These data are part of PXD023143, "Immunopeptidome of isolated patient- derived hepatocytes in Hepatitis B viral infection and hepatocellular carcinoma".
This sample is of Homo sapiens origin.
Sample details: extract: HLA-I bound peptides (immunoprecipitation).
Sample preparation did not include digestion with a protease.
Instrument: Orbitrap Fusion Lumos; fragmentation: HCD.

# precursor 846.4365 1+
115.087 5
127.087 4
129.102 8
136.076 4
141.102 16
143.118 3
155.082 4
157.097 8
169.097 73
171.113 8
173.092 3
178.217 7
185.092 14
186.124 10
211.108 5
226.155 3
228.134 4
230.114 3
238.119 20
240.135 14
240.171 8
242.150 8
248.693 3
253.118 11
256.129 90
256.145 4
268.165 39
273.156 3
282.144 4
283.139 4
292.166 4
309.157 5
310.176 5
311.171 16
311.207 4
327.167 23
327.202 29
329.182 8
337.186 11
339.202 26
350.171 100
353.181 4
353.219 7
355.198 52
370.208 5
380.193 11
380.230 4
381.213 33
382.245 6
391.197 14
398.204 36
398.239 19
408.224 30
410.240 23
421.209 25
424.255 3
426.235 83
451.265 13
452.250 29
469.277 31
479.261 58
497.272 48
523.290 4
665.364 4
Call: SPAVAAPAY
Certainty: firm
Lower-ranked matches: -
Modifications: none; Intensity explained: 73%; Bond coverage: 7 of 8; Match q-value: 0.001; Organism: Homo sapiens
Matched peaks: [(136.076, "Y immonium"), (141.102, "internal PA-28"), (143.118, "internal AV-28"), (157.097, "a2"), (169.097, "internal PA"), (171.113, "internal AV"), (185.092, "b2"), (228.134, "a3"), (240.135, "internal AAP"), (242.150, "internal AVA"), (253.118, "y2"), (256.129, "b3"), (268.165, "internal PAV"), (311.171, "internal AAPA"), (327.202, "a4"), (337.186, "b4-18"), (339.202, "internal PAVA"), (350.171, "y3"), (355.198, "b4"), (398.239, "a5"), (408.224, "b5-18"), (410.240, "internal PAVAA"), (421.209, "y4"), (426.235, "b5"), (469.277, "a6"), (479.261, "b6-18"), (497.272, "b6"), (665.364, "b8")]